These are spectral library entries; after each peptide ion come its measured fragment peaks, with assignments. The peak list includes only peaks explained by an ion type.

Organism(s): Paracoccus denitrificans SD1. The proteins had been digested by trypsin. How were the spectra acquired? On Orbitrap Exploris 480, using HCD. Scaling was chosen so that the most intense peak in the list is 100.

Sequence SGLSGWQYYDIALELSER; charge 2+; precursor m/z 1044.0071
159.092[24.5] "W immonium",
175.119[17.4] "y1",
185.128[2.7] "internal IA",
201.124[5.5] "internal LS",
229.117[3.4] "internal DI",
240.134[4.3] "b3-H2O",
244.109[3.5] "internal GW",
258.144[20.3] "b3",
300.153[3.0] "internal DIA",
304.161[2.3] "y2",
315.143[3.8] "internal WQ",
317.183[2.4] "a4",
327.169[4.1] "b4-H2O",
331.139[10.3] "internal SGW",
345.175[5.3] "b4",
372.165[3.0] "internal GWQ",
384.186[10.2] "b5-H2O",
391.194[24.6] "y3",
402.198[15.6] "b5",
459.198[4.9] "internal SGWQ",
487.247[3.4] "y4-NH3",
504.278[21.9] "y4",
560.284[32.5] "a6",
570.273[10.0] "b6-H2O",
588.277[13.9] "b6",
633.323[25.9] "y5",
698.322[5.4] "b7-H2O",
716.337[13.8] "b7",
746.405[30.8] "y6",
817.440[52.1] "y7",
861.386[4.0] "b8-H2O",
879.397[13.7] "b8",
930.521[32.4] "y8",
1157.495[3.8] "b10",
1208.615[88.1] "y10",
1371.679[100.0] "y11",
1482.712[28.2] "y12-NH3",
1499.741[66.8] "y12",
1685.822[9.6] "y13",
1742.833[20.6] "y14",
1829.873[10.2] "y15"
Estimated probability: 99%

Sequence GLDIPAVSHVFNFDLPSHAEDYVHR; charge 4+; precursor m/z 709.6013
201.123[25.5] "internal LD-CO",
225.098[5.3] "internal SH",
229.118[5.4] "internal LD",
237.135[2.1] "internal HV",
262.118[3.0] "internal FN",
268.165[8.9] "internal PAV",
286.139[100.0] "b3",
312.178[5.1] "y2",
324.165[7.0] "internal VSH",
355.197[5.6] "internal PAVS",
371.228[21.2] "a4",
397.207[2.0] "internal DIPA",
399.224[8.1] "b4",
411.248[3.0] "y3",
492.255[12.7] "internal PAVSH",
513.741[16.4] "y8^2+",
557.254[4.7] "y9^2+",
574.309[15.0] "y4",
591.324[15.9] "internal PAVSHV",
596.781[1.9] "y10-H2O^2+",
605.783[41.5] "y10^2+",
653.319[2.7] "y11-H2O^2+",
662.325[40.6] "y11^2+",
689.334[7.4] "y5",
695.000[3.9] "y17^3+",
695.332[6.8] "y17^3+ M+1",
719.838[3.5] "y12^2+",
720.339[3.7] "y12^2+ M+1",
724.008[5.8] "y18^3+",
724.342[9.4] "y18^3+ M+1",
757.033[5.5] "y19^3+",
757.363[8.3] "y19^3+ M+1",
780.709[5.9] "y20^3+",
793.375[5.7] "y13^2+",
813.062[87.8] "y21^3+",
818.378[14.7] "y6",
850.395[6.2] "y14^2+",
850.753[3.7] "y22^3+",
851.091[7.5] "y22^3+ M+1",
889.420[33.8] "y7",
923.929[22.6] "y15^2+",
973.463[17.4] "y16^2+",
1026.474[7.9] "y8",
1041.992[11.2] "y17^2+",
1076.509[2.2] "y18-H2O^2+",
1076.996[2.7] "y18-NH3^2+",
1085.510[14.8] "y18^2+",
1113.506[11.0] "y9",
1135.044[2.2] "y19^2+",
1135.545[4.4] "y19^2+ M+1",
1210.560[33.9] "y10",
1323.640[4.1] "y11",
1438.671[2.8] "y12",
1846.840[2.4] "y15"
Estimated probability: 99%

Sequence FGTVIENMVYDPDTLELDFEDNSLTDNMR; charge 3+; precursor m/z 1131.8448
243.134[17.2] "internal IE",
277.117[4.2] "internal FE",
288.134[10.9] "b3-H2O",
296.123[33.5] "internal PDT-H2O",
306.156[16.6] "y2",
314.134[22.9] "internal PDT",
328.114[3.7] "internal DPD",
340.150[4.3] "internal ELD-H2O",
358.160[4.4] "internal ELD",
375.130[5.2] "internal ENM",
377.217[4.9] "a4",
387.202[15.5] "b4-H2O",
392.144[3.7] "internal DFE",
405.212[11.7] "b4",
420.203[49.3] "y3",
429.162[9.8] "internal DPDT",
490.301[10.7] "a5",
500.282[12.3] "b5-H2O",
518.295[12.6] "b5",
535.230[41.5] "y4",
556.259[24.3] "internal PDTLE",
629.327[9.5] "b6-H2O",
636.276[83.2] "y5",
647.340[9.9] "b6",
669.342[5.0] "internal PDTLEL",
671.288[26.3] "y11^2+",
744.350[19.5] "b7-NH3",
749.359[43.8] "y6",
761.378[11.2] "b7",
836.393[44.5] "y7",
874.415[12.0] "b8-H2O",
875.400[23.2] "b8-NH3",
892.420[23.4] "b8",
933.413[17.7] "y8-NH3",
950.436[52.1] "y8",
973.476[21.5] "b9-H2O",
991.490[31.5] "b9",
1047.452[12.1] "y9-H2O",
1048.425[17.0] "y9-NH3",
1054.470[4.1] "y18-NH3^2+",
1065.463[91.8] "y9",
1136.534[8.9] "b10-H2O",
1154.550[27.5] "b10",
1176.506[14.4] "y10-H2O",
1177.483[15.5] "y10-NH3",
1194.504[69.2] "y10",
1269.583[59.6] "b11",
1341.575[57.5] "y11",
1439.580[16.1] "y12-NH3",
1456.601[100.0] "y12",
1552.661[11.9] "y13-NH3",
1564.696[16.1] "b14-H2O",
1569.685[41.3] "y13",
1582.712[10.2] "b14",
1680.713[9.4] "y14-H2O",
1681.722[11.4] "y14-H2O M+1",
1695.789[3.5] "b15",
1698.726[26.5] "y14"
Estimated probability: 99%